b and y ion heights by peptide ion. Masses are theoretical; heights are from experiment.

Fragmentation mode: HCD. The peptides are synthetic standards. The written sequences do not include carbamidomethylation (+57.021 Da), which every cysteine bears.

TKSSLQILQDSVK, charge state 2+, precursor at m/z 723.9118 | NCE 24
• 147.113 → 20.0 y1
• 230.150 → 53.0 b2
• 246.181 → 4.0 y2
• 317.182 → 10.0 b3
• 333.213 → 16.0 y3
• 404.214 → 4.0 b4
• 448.240 → 7.0 y4
• 517.298 → 13.0 b5
• 576.299 → 14.0 y5
• 601.325 → 4.0 b11(2+)
• 645.357 → 8.0 b6
• 673.388 → 9.0 y12(2+)
• 689.383 → 28.0 y6
• 758.441 → 20.0 b7
• 802.467 → 18.0 y7
• 871.525 → 8.0 b8
• 930.525 → 32.0 y8
• 999.583 → 7.0 b9
• 1043.609 → 11.0 y9
• 1114.610 → 11.0 b10
• 1130.642 → 22.0 y10
• 1217.674 → 100.0 y11
• 1300.711 → 8.0 b12

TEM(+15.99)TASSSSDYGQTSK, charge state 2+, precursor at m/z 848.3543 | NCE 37
• 147.113 → 19.0 y1
• 231.098 → 64.0 b2
• 234.145 → 36.0 y2
• 335.193 → 71.0 y3
• 378.133 → 43.0 b3
• 463.251 → 20.0 y4
• 479.181 → 14.0 b4
• 520.273 → 98.0 y5
• 550.218 → 5.0 b5
• 683.336 → 91.0 y6
• 798.363 → 37.0 y7
• 885.395 → 38.0 y8
• 972.427 → 55.0 y9
• 1059.459 → 59.0 y10
• 1146.491 → 100.0 y11
• 1217.528 → 53.0 y12
• 1318.576 → 30.0 y13

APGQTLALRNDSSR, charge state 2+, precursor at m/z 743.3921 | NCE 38
• 169.097 → 17.0 b2
• 175.119 → 50.0 y1
• 226.119 → 10.0 b3
• 262.151 → 5.0 y2
• 349.183 → 100.0 y3
• 354.177 → 12.0 b4
• 455.225 → 4.0 b5
• 459.741 → 4.0 y8(2+)
• 464.210 → 8.0 y4
• 516.283 → 5.0 y9(2+)
• 566.807 → 4.0 y10(2+)
• 568.309 → 7.0 b6
• 578.253 → 18.0 y5
• 630.836 → 5.0 y11(2+)
• 639.346 → 2.0 b7
• 659.347 → 8.0 y12(2+)
• 707.873 → 28.0 y13(2+)
• 908.531 → 4.0 b9
• 918.475 → 3.0 y8
• 1137.601 → 57.0 b11
• 1311.665 → 5.0 b13

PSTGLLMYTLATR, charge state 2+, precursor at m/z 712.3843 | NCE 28
• 175.119 → 5.0 y1
• 185.092 → 24.0 b2
• 276.167 → 6.0 y2
• 286.140 → 9.0 b3
• 343.161 → 17.0 b4
• 347.204 → 11.0 y3
• 456.245 → 36.0 b5
• 460.288 → 11.0 y4
• 561.336 → 28.0 y5
• 569.329 → 29.0 b6
• 620.342 → 5.0 y11(2+)
• 700.370 → 12.0 b7
• 724.399 → 65.0 y6
• 855.439 → 96.0 y7
• 863.433 → 5.0 b8
• 964.481 → 2.0 b9
• 968.523 → 100.0 y8
• 1081.607 → 16.0 y9
• 1138.629 → 33.0 y10
• 1148.602 → 2.0 b11
• 1239.677 → 34.0 y11
• 1249.650 → 3.0 b12
• 1326.709 → 24.0 y12

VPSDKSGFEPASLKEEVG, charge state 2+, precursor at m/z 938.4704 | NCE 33
• 175.108 → 14.3 y2
• 197.128 → 52.0 b2
• 284.160 → 18.2 b3
• 399.187 → 54.5 b4
• 527.282 → 46.8 b5
• 558.272 → 11.7 b11(2+)
• 561.288 → 74.0 y5
• 601.788 → 16.9 b12(2+)
• 614.314 → 29.9 b6
• 671.336 → 18.2 b7
• 674.372 → 14.3 y6
• 722.378 → 14.3 b14(2+)
• 761.404 → 22.1 y7
• 786.899 → 57.1 b15(2+)
• 818.404 → 33.8 b8
• 851.420 → 90.9 b16(2+)
• 888.936 → 44.2 y17(2+)
• 900.954 → 26.0 b17(2+)
• 929.494 → 84.4 y9
• 947.447 → 100.0 b9
• 1115.537 → 28.6 b11
• 1202.569 → 26.0 b12
• 1262.626 → 20.8 y12
• 1315.653 → 42.8 b13
• 1349.658 → 18.2 y13

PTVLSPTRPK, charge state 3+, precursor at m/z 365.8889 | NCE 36
• 147.113 → 19.0 y1
• 199.108 → 52.0 b2
• 244.166 → 40.0 y2
• 298.176 → 42.0 b3
• 299.687 → 30.0 y5(2+)
• 343.203 → 5.0 y6(2+)
• 400.267 → 14.0 y3
• 411.260 → 4.0 b4
• 501.314 → 66.0 y4
• 598.367 → 100.0 y5
• 685.399 → 55.0 y6
• 798.483 → 46.0 y7

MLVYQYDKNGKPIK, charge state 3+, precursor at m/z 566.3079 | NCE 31
• 147.113 → 12.0 y1
• 245.132 → 53.0 b2
• 260.197 → 3.0 y2
• 344.200 → 8.0 b3
• 357.250 → 32.0 y3
• 392.756 → 3.0 y7(2+)
• 450.269 → 1.0 y8(2+)
• 485.345 → 2.0 y4
• 531.801 → 8.0 y9(2+)
• 542.366 → 5.0 y5
• 595.830 → 18.0 y10(2+)
• 656.409 → 7.0 y6
• 677.362 → 71.0 y11(2+)
• 726.896 → 100.0 y12(2+)
• 783.438 → 37.0 y13(2+)
• 899.531 → 7.0 y8
• 1062.594 → 15.0 y9
• 1190.653 → 5.0 y10
• 1353.716 → 2.0 y11

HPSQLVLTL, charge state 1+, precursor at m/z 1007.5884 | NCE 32
• 233.150 → 5.0 y2
• 235.119 → 100.0 b2
• 322.151 → 3.0 b3
• 450.210 → 9.0 b4
• 563.294 → 14.0 b5
• 662.362 → 27.0 b6
• 775.446 → 22.0 b7
• 870.529 → 6.0 y8
• 876.494 → 10.0 b8

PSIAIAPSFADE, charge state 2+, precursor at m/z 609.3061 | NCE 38
• 148.060 → 54.0 y1
• 185.092 → 46.0 b2
• 263.087 → 52.0 y2
• 298.176 → 48.0 b3
• 369.213 → 100.0 b4
• 481.193 → 5.0 y4
• 482.297 → 25.0 b5
• 553.334 → 22.0 b6
• 568.225 → 2.0 y5
• 665.278 → 16.0 y6
• 736.315 → 7.0 y7
• 737.419 → 7.0 b8
• 884.488 → 1.0 b9

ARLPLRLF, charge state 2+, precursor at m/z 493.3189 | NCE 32
• 166.086 → 19.0 y1
• 219.645 → 3.0 b4(2+)
• 228.146 → 28.0 b2
• 276.187 → 1.0 b5(2+)
• 279.170 → 13.0 y2
• 323.208 → 14.0 y5(2+)
• 341.230 → 20.0 b3
• 354.237 → 64.0 b6(2+)
• 379.750 → 5.0 y6(2+)
• 410.779 → 11.0 b7(2+)
• 435.271 → 5.0 y3
• 438.282 → 2.0 b4
• 457.800 → 6.0 y7(2+)
• 548.355 → 6.0 y4
• 551.366 → 21.0 b5
• 645.408 → 100.0 y5
• 758.492 → 73.0 y6

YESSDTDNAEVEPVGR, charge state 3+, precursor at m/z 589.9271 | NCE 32
• 175.119 → 11.0 y1
• 214.634 → 19.0 y4(2+)
• 232.140 → 17.0 y2
• 293.113 → 19.0 b2
• 331.209 → 7.0 y3
• 380.145 → 3.0 b3
• 428.262 → 100.0 y4
• 557.304 → 52.0 y5
• 582.204 → 3.0 b5
• 656.373 → 61.0 y6
• 785.415 → 30.0 y7
• 798.279 → 2.0 b7
• 856.452 → 6.0 y8
• 912.322 → 3.0 b8
• 970.495 → 2.0 y9

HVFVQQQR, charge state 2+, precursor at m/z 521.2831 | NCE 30
• 175.119 → 5.0 y1
• 237.135 → 54.0 b2
• 384.203 → 4.0 b3
• 431.236 → 2.0 y3
• 483.271 → 3.0 b4
• 559.295 → 7.0 y4
• 658.363 → 14.0 y5
• 805.432 → 100.0 y6
• 904.500 → 26.0 y7

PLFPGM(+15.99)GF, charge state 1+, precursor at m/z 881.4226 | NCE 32
• 211.144 → 16.0 b2
• 223.108 → 1.0 y2
• 358.213 → 6.0 b3
• 370.143 → 10.0 y3
• 427.165 → 5.0 y4
• 455.265 → 3.0 b4
• 512.287 → 2.0 b5
• 524.217 → 100.0 y5
• 659.322 → 2.0 b6
• 671.286 → 22.0 y6